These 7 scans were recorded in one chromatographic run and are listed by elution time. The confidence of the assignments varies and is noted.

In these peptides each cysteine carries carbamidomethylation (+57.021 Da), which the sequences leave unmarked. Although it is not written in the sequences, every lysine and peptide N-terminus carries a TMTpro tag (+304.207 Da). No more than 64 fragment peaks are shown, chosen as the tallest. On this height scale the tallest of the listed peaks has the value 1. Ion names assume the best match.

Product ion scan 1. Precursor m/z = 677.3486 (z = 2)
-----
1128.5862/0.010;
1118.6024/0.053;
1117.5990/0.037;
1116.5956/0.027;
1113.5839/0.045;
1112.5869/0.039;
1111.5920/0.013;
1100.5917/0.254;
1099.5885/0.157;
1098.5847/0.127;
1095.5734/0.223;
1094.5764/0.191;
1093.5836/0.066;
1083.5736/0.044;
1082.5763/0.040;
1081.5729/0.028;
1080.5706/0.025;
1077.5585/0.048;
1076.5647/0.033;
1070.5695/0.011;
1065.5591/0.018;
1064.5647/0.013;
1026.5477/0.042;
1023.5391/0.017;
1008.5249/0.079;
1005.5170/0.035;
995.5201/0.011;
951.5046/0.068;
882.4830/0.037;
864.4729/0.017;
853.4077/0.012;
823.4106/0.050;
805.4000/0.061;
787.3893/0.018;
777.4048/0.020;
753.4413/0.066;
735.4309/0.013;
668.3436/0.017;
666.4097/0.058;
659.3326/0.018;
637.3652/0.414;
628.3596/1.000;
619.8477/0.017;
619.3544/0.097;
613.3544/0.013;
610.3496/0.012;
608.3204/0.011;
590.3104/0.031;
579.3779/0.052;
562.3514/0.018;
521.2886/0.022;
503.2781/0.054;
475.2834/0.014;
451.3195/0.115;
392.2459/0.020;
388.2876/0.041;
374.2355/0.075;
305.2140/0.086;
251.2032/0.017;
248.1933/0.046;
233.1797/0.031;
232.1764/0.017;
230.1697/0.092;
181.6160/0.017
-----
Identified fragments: 451.3195 is y1, 579.3779 is y3, 666.4097 is y4, 882.4830 is y6, 562.3514 is y3-NH3, 864.4729 is y6-H2O, 475.2834 is b2-H3PO4, 590.3104 is b3-H3PO4, 805.4000 is b6-H3PO4, 628.3596 is prec-H3PO4++, 668.3436 is prec-H2O++, 305.2140 is whole tag
Assignment: S[+79.9663]TDSGAK
P(correct): 70%
Could also be: ST[+79.9663]DSGAK (25%)
Too few site-determining ions to place the modification firmly.
Measured neutral mass: 1352.683 Da

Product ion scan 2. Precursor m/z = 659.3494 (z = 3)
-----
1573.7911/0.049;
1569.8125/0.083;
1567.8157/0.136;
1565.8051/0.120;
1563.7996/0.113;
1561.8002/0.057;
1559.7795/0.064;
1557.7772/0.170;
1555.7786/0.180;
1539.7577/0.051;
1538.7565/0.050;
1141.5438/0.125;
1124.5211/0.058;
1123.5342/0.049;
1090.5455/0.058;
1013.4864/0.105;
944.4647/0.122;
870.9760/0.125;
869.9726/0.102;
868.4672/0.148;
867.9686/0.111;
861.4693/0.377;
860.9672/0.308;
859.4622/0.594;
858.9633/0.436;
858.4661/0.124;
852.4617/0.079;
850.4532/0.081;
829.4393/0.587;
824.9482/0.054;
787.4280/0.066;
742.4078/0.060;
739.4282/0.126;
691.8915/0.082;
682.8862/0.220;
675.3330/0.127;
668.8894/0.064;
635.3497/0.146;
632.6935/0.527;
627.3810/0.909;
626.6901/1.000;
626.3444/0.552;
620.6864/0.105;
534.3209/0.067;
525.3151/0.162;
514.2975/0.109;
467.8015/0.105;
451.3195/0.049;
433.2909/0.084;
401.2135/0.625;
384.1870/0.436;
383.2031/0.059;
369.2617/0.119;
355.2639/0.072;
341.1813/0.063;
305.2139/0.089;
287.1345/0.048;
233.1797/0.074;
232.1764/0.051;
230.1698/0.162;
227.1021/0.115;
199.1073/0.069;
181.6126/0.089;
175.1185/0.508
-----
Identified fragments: 175.1185 is y1, 401.2135 is y3, 514.2975 is y4, 627.3810 is y5, 742.4078 is y6, 829.4393 is y7, 944.4647 is y8, 369.2617 is b1++, 433.2909 is b2++, 675.3330 is b6++, 287.1345 is y2-NH3, 383.2031 is y3-H2O, 384.1870 is y3-NH3, 1013.4864 is y9-H3PO4, 1141.5438 is y10-H3PO4, 467.8015 is b3-H3PO4++, 525.3151 is b4-H3PO4++, 626.3444 is b6-H3PO4++, 682.8862 is b7-H3PO4++, 739.4282 is b8-H3PO4++, 626.6901 is prec-H3PO4+++, 199.1073 is internal PE-CO, 227.1021 is internal PE, 305.2139 is whole tag
Assignment: KQS[+79.9663]DSDLIPER
P(correct): 99%
Modified residues: phosphorylation on S3
Error: -0.5 ppm
Measured neutral mass: 1975.026 Da

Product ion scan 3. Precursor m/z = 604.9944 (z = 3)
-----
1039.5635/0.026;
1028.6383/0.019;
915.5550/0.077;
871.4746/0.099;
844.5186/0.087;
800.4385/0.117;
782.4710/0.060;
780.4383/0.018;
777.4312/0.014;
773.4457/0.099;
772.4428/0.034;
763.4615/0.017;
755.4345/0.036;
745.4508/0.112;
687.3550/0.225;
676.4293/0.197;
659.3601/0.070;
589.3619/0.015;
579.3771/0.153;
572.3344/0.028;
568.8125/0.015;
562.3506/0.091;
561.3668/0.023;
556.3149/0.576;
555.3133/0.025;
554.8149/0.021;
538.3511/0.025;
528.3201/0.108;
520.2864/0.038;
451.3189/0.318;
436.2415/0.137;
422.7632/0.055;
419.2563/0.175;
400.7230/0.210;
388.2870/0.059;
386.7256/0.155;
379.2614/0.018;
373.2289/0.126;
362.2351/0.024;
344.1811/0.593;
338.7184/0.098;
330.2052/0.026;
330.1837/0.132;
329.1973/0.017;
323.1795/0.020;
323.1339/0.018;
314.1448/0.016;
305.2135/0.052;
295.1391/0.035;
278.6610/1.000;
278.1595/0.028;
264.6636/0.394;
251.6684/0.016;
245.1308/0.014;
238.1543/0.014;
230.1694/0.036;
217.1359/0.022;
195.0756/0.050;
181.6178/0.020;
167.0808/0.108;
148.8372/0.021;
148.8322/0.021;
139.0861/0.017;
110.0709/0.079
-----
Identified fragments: 451.3189 is y1, 579.3771 is y2, 676.4293 is y3, 338.7184 is y3++, 362.2351 is b1, 419.2563 is b2, 556.3149 is b3, 278.6610 is b3++, 687.3550 is b4, 344.1811 is b4++, 800.4385 is b5, 400.7230 is b5++, 871.4746 is b6, 436.2415 is b6++, 561.3668 is y2-H2O, 562.3506 is y2-NH3, 330.2052 is y3-NH3++, 745.4508 is y4-H3PO4, 373.2289 is y4-H3PO4++, 844.5186 is y5-H3PO4, 422.7632 is y5-H3PO4++, 915.5550 is y6-H3PO4, 1028.6383 is y7-H3PO4, 1039.5635 is b8-H3PO4, 520.2864 is b8-H3PO4++, 568.8125 is b9-H3PO4++, 528.3201 is a3, 659.3601 is a4, 772.4428 is a5, 572.3344 is prec-H3PO4+++, 217.1359 is internal MI-CO, 245.1308 is internal MI, 110.0709 is immonium H, 305.2135 is whole tag
Assignment: GGHMIAVS[+79.9663]PQK
P(correct): 99%
Modified residues: phosphorylation on S8
Error: -0.0 ppm
Measured neutral mass: 1811.961 Da

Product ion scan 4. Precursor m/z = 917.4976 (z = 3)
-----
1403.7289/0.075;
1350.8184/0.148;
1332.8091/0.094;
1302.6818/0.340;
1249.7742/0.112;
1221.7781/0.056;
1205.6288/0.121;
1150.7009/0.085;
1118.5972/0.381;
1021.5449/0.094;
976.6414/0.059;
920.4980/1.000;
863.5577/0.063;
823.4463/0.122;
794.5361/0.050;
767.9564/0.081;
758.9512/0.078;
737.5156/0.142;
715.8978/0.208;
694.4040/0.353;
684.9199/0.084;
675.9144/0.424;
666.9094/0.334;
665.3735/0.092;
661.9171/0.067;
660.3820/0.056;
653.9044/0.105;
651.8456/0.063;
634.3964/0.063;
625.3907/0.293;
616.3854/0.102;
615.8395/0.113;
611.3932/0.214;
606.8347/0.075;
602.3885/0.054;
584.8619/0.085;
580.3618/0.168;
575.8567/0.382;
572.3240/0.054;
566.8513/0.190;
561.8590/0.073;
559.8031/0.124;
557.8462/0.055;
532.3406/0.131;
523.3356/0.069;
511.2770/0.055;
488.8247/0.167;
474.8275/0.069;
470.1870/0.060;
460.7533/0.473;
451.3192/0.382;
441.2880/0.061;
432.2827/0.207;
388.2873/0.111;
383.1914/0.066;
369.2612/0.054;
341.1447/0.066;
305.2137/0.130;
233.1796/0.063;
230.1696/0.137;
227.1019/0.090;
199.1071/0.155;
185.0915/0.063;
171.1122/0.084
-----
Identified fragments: 451.3192 is y1, 580.3618 is y2, 694.4040 is y3, 823.4463 is y4, 920.4980 is y5, 460.7533 is y5++, 1021.5449 is y6, 511.2770 is y6++, 1118.5972 is y7, 559.8031 is y7++, 1205.6288 is y8, 1302.6818 is y9, 651.8456 is y9++, 1403.7289 is y10, 737.5156 is b1, 369.2612 is b1++, 794.5361 is b2, 863.5577 is b3-H3PO4, 432.2827 is b3-H3PO4++, 976.6414 is b4-H3PO4, 488.8247 is b4-H3PO4++, 532.3406 is b5-H3PO4++, 572.3240 is b5-H2O++, 1150.7009 is b6-H3PO4, 575.8567 is b6-H3PO4++, 615.8395 is b6-H2O++, 1249.7742 is b7-H3PO4, 625.3907 is b7-H3PO4++, 665.3735 is b7-H2O++, 1350.8184 is b8-H3PO4, 675.9144 is b8-H3PO4++, 715.8978 is b8-H2O++, 767.9564 is b10-H3PO4++, 171.1122 is internal TP-CO, 185.0915 is internal PS, 199.1071 is internal TP, 227.1019 is internal PE, 341.1447 is internal PEN, 383.1914 is internal TPSP, 470.1870 is internal PENE, 305.2137 is whole tag
Assignment: KGS[+79.9663]LSSVTPSPTPENEK
P(correct): 95%
Modified residues: phosphorylation on S3
Error: -0.4 ppm
Measured neutral mass: 2749.471 Da

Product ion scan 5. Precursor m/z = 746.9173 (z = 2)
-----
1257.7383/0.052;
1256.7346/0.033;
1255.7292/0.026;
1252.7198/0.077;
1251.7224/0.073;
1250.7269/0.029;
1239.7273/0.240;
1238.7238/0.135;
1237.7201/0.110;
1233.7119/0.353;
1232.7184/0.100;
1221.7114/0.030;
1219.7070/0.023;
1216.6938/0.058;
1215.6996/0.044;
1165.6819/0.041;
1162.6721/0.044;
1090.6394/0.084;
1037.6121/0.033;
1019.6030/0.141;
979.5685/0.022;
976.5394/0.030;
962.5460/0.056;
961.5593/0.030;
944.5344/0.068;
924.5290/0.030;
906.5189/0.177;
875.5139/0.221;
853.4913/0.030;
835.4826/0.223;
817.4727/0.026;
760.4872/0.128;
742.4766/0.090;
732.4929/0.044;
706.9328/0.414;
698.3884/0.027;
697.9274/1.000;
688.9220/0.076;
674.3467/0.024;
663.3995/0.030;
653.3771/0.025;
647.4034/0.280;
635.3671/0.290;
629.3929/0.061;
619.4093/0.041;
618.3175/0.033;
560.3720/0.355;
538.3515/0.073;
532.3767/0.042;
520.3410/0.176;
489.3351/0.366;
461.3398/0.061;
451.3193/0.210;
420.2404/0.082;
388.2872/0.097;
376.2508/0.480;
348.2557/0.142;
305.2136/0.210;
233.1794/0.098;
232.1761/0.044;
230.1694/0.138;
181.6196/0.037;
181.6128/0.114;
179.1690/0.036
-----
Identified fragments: 451.3193 is y1, 618.3175 is y2, 376.2508 is b1, 489.3351 is b2, 560.3720 is b3, 647.4034 is b4, 760.4872 is b5, 875.5139 is b6, 520.3410 is y2-H3PO4, 635.3671 is y3-H3PO4, 835.4826 is y5-H3PO4, 906.5189 is y6-H3PO4, 1019.6030 is y7-H3PO4, 629.3929 is b4-H2O, 742.4766 is b5-H2O, 944.5344 is b7-H3PO4, 348.2557 is a1, 461.3398 is a2, 532.3767 is a3, 619.4093 is a4, 732.4929 is a5, 697.9274 is prec-H3PO4++, 305.2136 is whole tag
Assignment: ALASIDS[+79.9663]K
P(correct): 99%
Modified residues: phosphorylation on S7
Error: +0.4 ppm
Measured neutral mass: 1491.820 Da

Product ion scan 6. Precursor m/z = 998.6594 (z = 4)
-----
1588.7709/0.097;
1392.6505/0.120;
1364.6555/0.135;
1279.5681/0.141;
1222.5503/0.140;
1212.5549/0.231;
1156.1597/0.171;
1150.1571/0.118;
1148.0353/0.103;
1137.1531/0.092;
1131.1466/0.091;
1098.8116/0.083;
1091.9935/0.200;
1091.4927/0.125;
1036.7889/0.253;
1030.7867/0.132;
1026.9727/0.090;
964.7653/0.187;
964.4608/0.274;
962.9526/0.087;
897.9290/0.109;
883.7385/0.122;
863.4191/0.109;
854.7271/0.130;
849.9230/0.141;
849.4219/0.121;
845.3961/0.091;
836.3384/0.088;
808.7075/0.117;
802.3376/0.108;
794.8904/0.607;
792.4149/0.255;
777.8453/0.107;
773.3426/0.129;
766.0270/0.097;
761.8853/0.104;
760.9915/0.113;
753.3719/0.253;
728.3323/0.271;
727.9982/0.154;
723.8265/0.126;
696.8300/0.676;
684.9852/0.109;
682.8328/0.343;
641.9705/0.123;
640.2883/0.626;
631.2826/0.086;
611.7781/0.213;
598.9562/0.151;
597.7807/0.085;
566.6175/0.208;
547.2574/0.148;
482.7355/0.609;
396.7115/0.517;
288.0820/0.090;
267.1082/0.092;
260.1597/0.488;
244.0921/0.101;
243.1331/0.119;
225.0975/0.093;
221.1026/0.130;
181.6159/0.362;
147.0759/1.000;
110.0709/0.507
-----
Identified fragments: 147.0759 is y1, 260.1597 is y2, 792.4149 is b4, 396.7115 is b4++, 964.4608 is b6, 482.7355 is b6++, 547.2574 is b7++, 1222.5503 is b8, 611.7781 is b8++, 1279.5681 is b9, 640.2883 is b9++, 1392.6505 is b10, 696.8300 is b10++, 753.3719 is b11++, 243.1331 is y2-NH3, 631.2826 is b9-H2O++, 1588.7709 is b12-H3PO4, 794.8904 is b12-H3PO4++, 863.4191 is b13-H3PO4++, 1364.6555 is a10, 225.0975 is internal HS, 244.0921 is internal QD, 267.1082 is internal EH, 288.0820 is internal DDG, 110.0709 is immonium H
Assignment: TRDDGDEEGLLT[+79.9663]HSEEELEHS[+79.9663]QDTDADDGALQ
P(correct): 35%
Could also be: TRDDGDEEGLLT[+79.9663]HS[+79.9663]EEELEHSQDTDADDGALQ (35%); TRDDGDEEGLLT[+79.9663]HSEEELEHSQDT[+79.9663]DADDGALQ (20%)
Too few site-determining ions to place the modification firmly.
Measured neutral mass: 3990.608 Da

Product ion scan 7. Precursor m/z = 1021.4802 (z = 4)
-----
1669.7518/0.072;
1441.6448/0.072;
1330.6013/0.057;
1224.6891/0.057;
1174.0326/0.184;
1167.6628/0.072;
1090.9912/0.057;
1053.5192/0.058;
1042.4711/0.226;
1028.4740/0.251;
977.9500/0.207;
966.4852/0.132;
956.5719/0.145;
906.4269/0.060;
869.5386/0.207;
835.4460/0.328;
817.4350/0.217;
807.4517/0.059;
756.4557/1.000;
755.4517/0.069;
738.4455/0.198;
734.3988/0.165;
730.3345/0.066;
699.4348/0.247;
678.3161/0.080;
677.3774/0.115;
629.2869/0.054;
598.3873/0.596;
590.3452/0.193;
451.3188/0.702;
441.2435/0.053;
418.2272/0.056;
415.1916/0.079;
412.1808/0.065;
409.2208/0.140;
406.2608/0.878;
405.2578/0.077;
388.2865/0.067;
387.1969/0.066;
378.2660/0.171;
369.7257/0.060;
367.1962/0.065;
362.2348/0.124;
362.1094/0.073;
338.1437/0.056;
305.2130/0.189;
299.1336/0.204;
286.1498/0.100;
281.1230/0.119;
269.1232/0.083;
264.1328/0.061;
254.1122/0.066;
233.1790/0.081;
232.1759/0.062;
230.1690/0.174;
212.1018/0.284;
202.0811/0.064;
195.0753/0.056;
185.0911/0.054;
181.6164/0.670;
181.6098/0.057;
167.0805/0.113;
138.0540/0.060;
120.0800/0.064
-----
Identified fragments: 451.3188 is y1, 598.3873 is y2, 699.4348 is y3, 756.4557 is y4, 869.5386 is y5, 956.5719 is y6, 1167.6628 is y8, 1224.6891 is y9, 406.2608 is b1, 590.3452 is b3, 677.3774 is b4, 734.3988 is b5, 835.4460 is b6, 966.4852 is b7, 1053.5192 is b8, 1441.6448 is b12, 1669.7518 is b14, 977.9500 is b16++, 1042.4711 is b17++, 1090.9912 is b18++, 738.4455 is y4-H2O, 369.7257 is y4-H2O++, 817.4350 is b6-H2O, 1174.0326 is b20-H3PO4++, 1330.6013 is b23-H3PO4++, 378.2660 is a1, 807.4517 is a6, 167.0805 is internal PS-H2O, 185.0911 is internal PS, 202.0811 is internal NS, 212.1018 is internal PN, 269.1232 is internal GPN, 281.1230 is internal PNS-H2O, 286.1498 is internal ER, 299.1336 is internal PNS, 362.1094 is internal PPS[+79.9663], 415.1916 is internal ERE, 120.0800 is immonium F, 305.2130 is whole tag
Assignment: TPSSGTMSSADDLDEREPPS[+79.9663]PSETGPNSLGTFK
P(correct): 95%
Modified residues: phosphorylation on S20
Error: -1.1 ppm
Measured neutral mass: 4081.892 Da

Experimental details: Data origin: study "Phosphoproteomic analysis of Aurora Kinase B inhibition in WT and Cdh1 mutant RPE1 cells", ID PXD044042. Taxonomy: Homo sapiens. Recorded for this sample: strain: RPE1; material: cells; tmt mix: wild type and Cdh1 mutant, barasertib and untreated. The proteins underwent trypsin digestion. The instrument was Orbitrap Eclipse, and the fragmentation method was HCD.